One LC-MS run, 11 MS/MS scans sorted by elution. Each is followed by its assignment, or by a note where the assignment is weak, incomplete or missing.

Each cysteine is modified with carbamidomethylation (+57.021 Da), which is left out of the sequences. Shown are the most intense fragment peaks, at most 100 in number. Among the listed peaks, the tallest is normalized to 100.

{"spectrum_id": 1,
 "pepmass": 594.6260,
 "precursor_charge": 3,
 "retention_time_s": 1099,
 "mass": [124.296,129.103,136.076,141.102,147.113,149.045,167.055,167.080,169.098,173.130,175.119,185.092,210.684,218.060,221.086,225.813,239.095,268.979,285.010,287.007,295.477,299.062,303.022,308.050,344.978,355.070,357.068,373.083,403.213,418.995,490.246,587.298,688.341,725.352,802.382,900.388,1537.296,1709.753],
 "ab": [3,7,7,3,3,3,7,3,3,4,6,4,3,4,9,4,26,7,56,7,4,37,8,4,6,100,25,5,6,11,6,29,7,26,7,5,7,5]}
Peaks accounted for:
- 175.119: y1
- 403.213: y3
- 490.246: y4
- 587.298: y5
- 688.341: y6
- 725.352: b7
- 802.382: y7
Candidate peptides:
#1 TPDRSPAPSANTPSPMR 0.90
Monoisotopic mass: 1780.8526 Da | Share of listed intensity explained: 18% | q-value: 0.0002

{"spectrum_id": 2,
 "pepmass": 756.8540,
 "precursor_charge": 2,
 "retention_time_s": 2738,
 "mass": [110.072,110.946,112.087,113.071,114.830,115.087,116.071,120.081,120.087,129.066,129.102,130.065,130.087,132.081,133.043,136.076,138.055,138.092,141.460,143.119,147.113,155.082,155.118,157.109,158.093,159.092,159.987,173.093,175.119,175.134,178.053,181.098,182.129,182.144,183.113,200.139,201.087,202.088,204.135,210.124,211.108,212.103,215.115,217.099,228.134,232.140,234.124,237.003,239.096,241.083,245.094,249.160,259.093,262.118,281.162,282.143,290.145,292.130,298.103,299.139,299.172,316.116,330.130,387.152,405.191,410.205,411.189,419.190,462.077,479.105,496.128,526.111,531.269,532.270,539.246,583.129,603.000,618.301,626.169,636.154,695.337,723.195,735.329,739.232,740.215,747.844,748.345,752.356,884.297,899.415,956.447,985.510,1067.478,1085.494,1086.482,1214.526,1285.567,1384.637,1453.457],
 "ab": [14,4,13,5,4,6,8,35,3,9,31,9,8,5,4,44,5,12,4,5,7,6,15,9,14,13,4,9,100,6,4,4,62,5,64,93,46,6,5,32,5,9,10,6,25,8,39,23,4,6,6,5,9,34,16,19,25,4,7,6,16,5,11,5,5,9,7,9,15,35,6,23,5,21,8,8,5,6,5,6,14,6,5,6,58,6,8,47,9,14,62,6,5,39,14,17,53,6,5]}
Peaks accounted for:
- 112.087: immonium R-NH3
- 120.081: immonium F
- 136.076: immonium Y
- 157.109: y1-H2O
- 158.093: y1-NH3
- 173.093: int(AE-CO)
- 175.119: y1
- 200.139: a2
- 201.087: int(AE)
- 210.124: b2-H2O
- 211.108: b2-NH3
- 228.134: b2
- 241.083: int(EE-H2O)
- 259.093: int(EE)
- 262.118: int(GFG)
- 281.162: b3-H2O
- 282.143: b3-NH3
- 290.145: y2
- 298.103: int(EEG-H2O)
- 299.172: b3
- 316.116: int(EEG)
- 330.130: int(AEE)
- 387.152: int(AEEG)
- 410.205: b4-H2O
- 411.189: b4-NH3
- 419.190: y3
- 532.270: y4
- 539.246: b5-H2O
- 695.337: y5
- 735.329: y6-NH3
- 747.844: prec-H2O²⁺
- 748.345: prec-NH3²⁺
- 752.356: y6
- 899.415: y7
- 956.447: y8
- 1067.478: y9-H2O
- 1085.494: y9
- 1214.526: y10
- 1285.567: y11
- 1384.637: y12
Candidate peptides:
#1 QVAEEGFGYLEDR 0.99
Monoisotopic mass: 1511.6892 Da | Share of listed intensity explained: 57% | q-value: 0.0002

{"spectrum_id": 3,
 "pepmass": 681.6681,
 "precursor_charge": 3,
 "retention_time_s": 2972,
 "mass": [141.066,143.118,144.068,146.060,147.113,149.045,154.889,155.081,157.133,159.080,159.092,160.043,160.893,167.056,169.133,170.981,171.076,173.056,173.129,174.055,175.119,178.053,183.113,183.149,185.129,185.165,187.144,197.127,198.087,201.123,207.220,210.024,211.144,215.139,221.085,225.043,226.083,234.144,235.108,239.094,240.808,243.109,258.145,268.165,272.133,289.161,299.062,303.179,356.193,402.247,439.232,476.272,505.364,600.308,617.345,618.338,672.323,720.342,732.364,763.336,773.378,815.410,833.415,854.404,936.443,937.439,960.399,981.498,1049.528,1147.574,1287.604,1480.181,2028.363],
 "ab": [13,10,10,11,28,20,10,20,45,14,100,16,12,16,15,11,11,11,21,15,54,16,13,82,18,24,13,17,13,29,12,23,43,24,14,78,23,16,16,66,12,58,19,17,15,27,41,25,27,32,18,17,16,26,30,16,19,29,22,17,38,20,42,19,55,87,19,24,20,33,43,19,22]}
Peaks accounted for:
- 147.113: y1
- 159.092: immonium W
- 226.083: b2-NH3
- 234.144: y2
- 243.109: b2
- 356.193: b3
- 439.232: b4-H2O
- 720.342: y6
- 815.410: y7-H2O
- 833.415: y7
- 1287.604: y12
Candidate peptides:
#1 NQITLWGPDGQIHDYASK 0.90
Monoisotopic mass: 2041.9858 Da | Share of listed intensity explained: 21% | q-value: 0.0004

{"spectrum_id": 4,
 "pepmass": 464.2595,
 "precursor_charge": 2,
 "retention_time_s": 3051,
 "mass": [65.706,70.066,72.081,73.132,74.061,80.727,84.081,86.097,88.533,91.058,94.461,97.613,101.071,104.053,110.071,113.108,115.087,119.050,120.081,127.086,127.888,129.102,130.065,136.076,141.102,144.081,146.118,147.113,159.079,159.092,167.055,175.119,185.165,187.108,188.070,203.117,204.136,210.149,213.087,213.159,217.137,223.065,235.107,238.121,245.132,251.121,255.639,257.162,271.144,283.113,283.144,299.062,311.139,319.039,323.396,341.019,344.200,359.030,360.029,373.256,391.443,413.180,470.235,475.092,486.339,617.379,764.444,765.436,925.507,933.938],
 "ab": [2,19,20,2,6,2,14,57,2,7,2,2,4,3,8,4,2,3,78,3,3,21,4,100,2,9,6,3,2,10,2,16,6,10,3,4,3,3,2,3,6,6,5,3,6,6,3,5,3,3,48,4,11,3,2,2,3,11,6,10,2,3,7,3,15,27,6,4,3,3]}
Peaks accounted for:
- 72.081: immonium V
- 86.097: immonium L/I
- 104.053: immonium M
- 120.081: immonium F
- 136.076: immonium Y
- 175.119: y1
- 185.165: int(LV-CO)
- 213.159: int(LV)
- 217.137: int(ML-CO)
- 245.132: int(ML)
- 257.162: y2-NH3
- 283.144: a2
- 311.139: b2
- 344.200: int(MLV)
- 373.256: y3
- 486.339: y4
- 617.379: y5
- 764.444: y6
Candidate peptides:
#1 YFMLVVR 0.98
Monoisotopic mass: 926.5048 Da | Share of listed intensity explained: 63% | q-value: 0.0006

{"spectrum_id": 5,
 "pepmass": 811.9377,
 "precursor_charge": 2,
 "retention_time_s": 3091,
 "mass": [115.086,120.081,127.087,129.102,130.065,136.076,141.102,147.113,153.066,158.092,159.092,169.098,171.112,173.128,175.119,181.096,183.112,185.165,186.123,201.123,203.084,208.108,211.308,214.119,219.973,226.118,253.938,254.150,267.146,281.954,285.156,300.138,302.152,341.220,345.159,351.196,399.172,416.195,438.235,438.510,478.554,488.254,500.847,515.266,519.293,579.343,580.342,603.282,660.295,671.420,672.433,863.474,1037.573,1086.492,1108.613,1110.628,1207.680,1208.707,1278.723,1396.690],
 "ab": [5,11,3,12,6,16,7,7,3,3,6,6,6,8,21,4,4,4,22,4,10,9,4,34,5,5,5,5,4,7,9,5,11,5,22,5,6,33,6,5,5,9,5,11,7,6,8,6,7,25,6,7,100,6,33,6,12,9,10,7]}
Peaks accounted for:
- 141.102: int(AP-CO)
- 158.092: y1-NH3
- 169.098: int(AP)
- 171.112: int(AV)
- 175.119: y1
- 186.123: a2
- 203.084: int(MA)
- 214.119: b2
- 226.118: int(APG)
- 285.156: int(VQG)
- 302.152: int(VMA)
- 345.159: b3
- 399.172: b4-NH3
- 416.195: b4
- 515.266: b5
- 519.293: y10²⁺
- 671.420: y6
- 1037.573: y10
- 1108.613: y11
- 1207.680: y12
- 1278.723: y13
Candidate peptides:
#1 NVMAVAPGPDVQGVLR 0.90
Monoisotopic mass: 1621.8610 Da | Share of listed intensity explained: 61% | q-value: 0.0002

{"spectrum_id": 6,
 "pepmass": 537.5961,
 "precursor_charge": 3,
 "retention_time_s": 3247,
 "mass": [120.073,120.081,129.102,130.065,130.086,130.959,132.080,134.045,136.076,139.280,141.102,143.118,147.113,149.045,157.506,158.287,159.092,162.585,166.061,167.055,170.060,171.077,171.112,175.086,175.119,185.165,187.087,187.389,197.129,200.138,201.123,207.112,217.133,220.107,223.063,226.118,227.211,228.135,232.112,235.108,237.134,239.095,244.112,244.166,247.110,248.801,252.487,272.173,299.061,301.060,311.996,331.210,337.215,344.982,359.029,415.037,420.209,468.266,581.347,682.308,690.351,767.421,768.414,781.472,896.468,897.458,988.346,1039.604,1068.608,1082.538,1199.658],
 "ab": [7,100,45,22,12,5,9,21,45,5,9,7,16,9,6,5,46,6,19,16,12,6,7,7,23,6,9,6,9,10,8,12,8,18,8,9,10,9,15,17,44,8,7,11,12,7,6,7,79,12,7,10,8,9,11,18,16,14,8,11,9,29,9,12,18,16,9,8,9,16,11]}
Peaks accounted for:
- 143.118: a2
- 159.092: immonium W
- 171.112: b2
- 175.119: y1
- 331.210: y3
- 468.266: y4
- 581.347: y5
- 767.421: y7
- 896.468: y8
- 1082.538: y9
Candidate peptides:
#1 LGDGWWEGELHGVR 0.99
Monoisotopic mass: 1609.7637 Da | Share of listed intensity explained: 17% | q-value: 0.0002

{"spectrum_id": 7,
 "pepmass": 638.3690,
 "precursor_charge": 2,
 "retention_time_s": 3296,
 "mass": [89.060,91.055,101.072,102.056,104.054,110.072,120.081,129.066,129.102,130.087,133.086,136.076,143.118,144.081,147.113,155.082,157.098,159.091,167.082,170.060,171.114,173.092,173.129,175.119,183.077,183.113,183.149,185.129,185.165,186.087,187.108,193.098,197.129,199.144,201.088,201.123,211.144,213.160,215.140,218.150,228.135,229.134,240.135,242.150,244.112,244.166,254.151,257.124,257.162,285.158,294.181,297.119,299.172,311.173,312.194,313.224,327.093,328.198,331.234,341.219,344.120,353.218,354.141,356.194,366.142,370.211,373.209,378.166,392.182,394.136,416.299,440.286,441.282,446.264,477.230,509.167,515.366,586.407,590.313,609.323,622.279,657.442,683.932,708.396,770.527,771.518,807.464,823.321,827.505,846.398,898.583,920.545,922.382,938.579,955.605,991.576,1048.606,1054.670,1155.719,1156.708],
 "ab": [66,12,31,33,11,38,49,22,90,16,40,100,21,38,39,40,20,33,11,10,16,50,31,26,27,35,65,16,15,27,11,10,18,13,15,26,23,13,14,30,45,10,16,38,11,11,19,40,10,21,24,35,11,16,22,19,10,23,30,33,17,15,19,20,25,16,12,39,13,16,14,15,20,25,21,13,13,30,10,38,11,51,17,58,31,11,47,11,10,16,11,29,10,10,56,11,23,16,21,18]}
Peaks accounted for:
- 101.072: a2
- 129.066: b2
- 129.102: y1-H2O
- 130.087: y1-NH3
- 136.076: immonium Y
- 147.113: y1
- 201.123: y2-NH3
- 218.150: y2
- 228.135: b3
- 242.150: int(GAL)
- 257.162: a4
- 285.158: b4
- 299.172: int(AVGA)
- 313.224: y3-H2O
- 328.198: a5
- 331.234: y3
- 341.219: int(VGAL)
- 356.194: b5
- 378.166: int(VYD)
- 392.182: int(YDI)
- 446.264: y4
- 609.323: y5
- 708.396: y6
- 807.464: y7
- 920.545: y8
- 991.576: y9
- 1048.606: y10
Candidate peptides:
#1 GAVGALVVYDIAK 0.99
Monoisotopic mass: 1274.7234 Da | Share of listed intensity explained: 35% | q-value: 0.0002

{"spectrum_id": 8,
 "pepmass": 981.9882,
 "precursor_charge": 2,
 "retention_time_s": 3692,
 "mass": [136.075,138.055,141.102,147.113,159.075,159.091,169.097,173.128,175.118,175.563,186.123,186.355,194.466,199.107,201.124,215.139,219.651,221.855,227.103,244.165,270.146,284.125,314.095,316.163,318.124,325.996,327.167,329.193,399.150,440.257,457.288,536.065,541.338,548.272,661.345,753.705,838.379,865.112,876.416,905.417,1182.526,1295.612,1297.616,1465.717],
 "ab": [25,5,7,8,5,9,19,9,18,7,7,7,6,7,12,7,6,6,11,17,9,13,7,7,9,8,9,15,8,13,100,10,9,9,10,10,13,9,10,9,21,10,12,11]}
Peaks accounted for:
- 136.075: immonium Y
- 147.113: y1
- 201.124: a2
- 270.146: int(PAT)
- 284.125: int(DPA)
- 327.167: int(PATG)
- 548.272: y5
- 661.345: y6
- 905.417: y8
- 1182.526: y10
- 1295.612: y11
- 1465.717: y13
Candidate peptides:
#1 LDPATGLINYDELEANSK 0.90
Monoisotopic mass: 1961.9582 Da | Share of listed intensity explained: 27% | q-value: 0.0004

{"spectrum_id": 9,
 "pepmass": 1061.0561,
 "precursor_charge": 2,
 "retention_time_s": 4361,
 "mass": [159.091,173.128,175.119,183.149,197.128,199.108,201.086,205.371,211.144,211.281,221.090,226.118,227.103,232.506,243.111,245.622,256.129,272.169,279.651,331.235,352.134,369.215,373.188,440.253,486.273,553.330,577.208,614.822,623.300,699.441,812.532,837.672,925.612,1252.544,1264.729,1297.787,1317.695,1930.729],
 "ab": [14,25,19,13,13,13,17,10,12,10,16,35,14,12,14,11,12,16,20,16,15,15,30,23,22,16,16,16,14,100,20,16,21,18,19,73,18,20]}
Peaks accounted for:
- 243.111: int(AGN)
- 256.129: int(PSA)
- 331.235: y3
- 352.134: b3
- 369.215: int(IPSA)
- 373.188: int(PQF)
- 440.253: int(PSAIA)
- 486.273: int(PQFI)
- 577.208: b6-NH3
- 699.441: y7
- 812.532: y8
- 925.612: y9
- 1297.787: y12
Candidate peptides:
#1 MGYAGNTEPQFIIPSAIAIK 0.90
Monoisotopic mass: 2120.0976 Da | Share of listed intensity explained: 48% | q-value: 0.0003

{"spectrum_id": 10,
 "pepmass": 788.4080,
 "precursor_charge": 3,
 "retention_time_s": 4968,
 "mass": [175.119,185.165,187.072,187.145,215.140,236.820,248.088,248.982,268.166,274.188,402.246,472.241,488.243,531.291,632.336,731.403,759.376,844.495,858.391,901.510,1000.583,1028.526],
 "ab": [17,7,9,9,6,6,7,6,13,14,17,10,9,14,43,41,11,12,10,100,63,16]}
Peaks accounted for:
- 175.119: y1
- 187.072: int(GE)
- 187.145: int(TL-CO)
- 215.140: int(TL)
- 268.166: b3-H2O
- 402.246: y3
- 472.241: b5
- 531.291: y4
- 632.336: y5
- 731.403: y6
- 844.495: y7
- 858.391: b9
- 901.510: y8
- 1000.583: y9
Candidate peptides:
#1 ATLGEAEGEYQTIVGLVTEVQR 0.90
Monoisotopic mass: 2362.2016 Da | Share of listed intensity explained: 83% | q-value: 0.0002

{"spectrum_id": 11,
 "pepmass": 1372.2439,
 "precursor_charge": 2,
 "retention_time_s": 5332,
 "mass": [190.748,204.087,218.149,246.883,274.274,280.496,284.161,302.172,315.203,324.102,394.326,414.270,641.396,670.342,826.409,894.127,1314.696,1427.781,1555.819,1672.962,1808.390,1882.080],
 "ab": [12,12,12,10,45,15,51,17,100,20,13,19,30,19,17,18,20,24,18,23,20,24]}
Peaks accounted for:
- 218.149: y2
- 284.161: b3-H2O
- 302.172: b3
- 315.203: y3
- 414.270: y4
- 641.396: y7
- 670.342: b7-H2O
- 1427.781: y15-NH3
- 1882.080: y19
Candidate peptides:
#1 STLITDGSSPINLFNTASGLIGGLVPAK 0.60
#2 another sequence or form 0.40

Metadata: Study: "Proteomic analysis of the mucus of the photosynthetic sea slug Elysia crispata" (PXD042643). Organism of origin: Elysia crispata. The sample: material: mucus; time: adult. The peptides come from proteins digested with trypsin. Instrument: Q Exactive, HCD.